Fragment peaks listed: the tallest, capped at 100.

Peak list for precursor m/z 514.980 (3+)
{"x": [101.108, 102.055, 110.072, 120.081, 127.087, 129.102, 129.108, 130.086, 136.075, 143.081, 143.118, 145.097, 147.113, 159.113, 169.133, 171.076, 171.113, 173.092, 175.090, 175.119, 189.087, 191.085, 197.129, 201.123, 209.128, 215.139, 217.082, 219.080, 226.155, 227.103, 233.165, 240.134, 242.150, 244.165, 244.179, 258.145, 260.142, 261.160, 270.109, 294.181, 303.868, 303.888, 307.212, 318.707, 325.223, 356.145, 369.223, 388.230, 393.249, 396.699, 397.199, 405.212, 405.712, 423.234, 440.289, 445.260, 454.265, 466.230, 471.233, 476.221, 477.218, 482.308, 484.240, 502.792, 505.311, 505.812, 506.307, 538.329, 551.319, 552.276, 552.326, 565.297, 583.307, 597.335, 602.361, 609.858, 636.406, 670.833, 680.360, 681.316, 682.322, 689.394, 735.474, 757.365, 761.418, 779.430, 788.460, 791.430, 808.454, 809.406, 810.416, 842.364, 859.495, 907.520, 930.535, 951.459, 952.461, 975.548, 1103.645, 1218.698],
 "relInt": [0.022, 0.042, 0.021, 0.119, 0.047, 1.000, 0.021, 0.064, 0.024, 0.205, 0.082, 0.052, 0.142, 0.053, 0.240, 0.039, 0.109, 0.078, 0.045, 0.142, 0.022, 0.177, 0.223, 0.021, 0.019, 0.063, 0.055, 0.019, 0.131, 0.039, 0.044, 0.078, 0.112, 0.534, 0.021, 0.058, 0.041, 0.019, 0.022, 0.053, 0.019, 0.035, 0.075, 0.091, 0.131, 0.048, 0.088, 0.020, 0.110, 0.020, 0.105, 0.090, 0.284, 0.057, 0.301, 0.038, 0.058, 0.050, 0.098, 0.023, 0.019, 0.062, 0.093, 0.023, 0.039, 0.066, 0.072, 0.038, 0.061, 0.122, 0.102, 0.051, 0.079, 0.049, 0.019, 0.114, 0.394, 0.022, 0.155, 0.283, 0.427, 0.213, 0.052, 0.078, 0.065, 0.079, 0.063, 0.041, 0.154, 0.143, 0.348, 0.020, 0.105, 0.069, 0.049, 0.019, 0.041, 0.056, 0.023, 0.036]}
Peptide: KPVPEEKVPVPVPK [0.99]
Modified residues: none; Chemical formula: C73H123N17O19; Intensity explained: 43%; Bonds covered: 10 of 13; Precursor neutral mass: 1541.918 Da
Identified fragments: a1 = 101.11, imm(E) = 102.06, y1-H2O = 129.10, y1-NH3 = 130.09, y1 = 147.11, b2-NH3 = 209.13, b2 = 226.16, y2 = 244.17, internal PVP = 294.18, b3-H2O = 307.21, y6++ = 318.71, b3 = 325.22, internal PEE = 356.15, internal VPVP = 393.25, y4 = 440.29, b8-H2O++ = 445.26, b8++ = 454.27, internal PEEK = 484.24, b9++ = 502.79, b5 = 551.32, b10++ = 552.33, internal PEEKV = 583.31, y11++ = 609.86, y6 = 636.41, b6 = 680.36, y7 = 735.47, b7-NH3 = 791.43, b7 = 808.45, b8 = 907.52, b10 = 1103.65, y11 = 1218.70
Probably mixed in: VAAVSTIVNR [z=2] - b2 = 171.11, y1 = 175.12, b3 = 242.15, y3 = 388.23, y5 = 602.36, y6 = 689.39, y7 = 788.46, y8 = 859.50, y9 = 930.54

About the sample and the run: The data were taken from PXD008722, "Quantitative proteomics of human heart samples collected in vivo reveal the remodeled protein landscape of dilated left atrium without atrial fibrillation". Organism(s): Homo sapiens. Recorded for this sample: material: right atrium biopsy; clinical group: mitral valve regurgitation; fraction: 7. Digestion enzyme: trypsin. The measurements used Q Exactive as the mass spectrometer and HCD for fragmentation.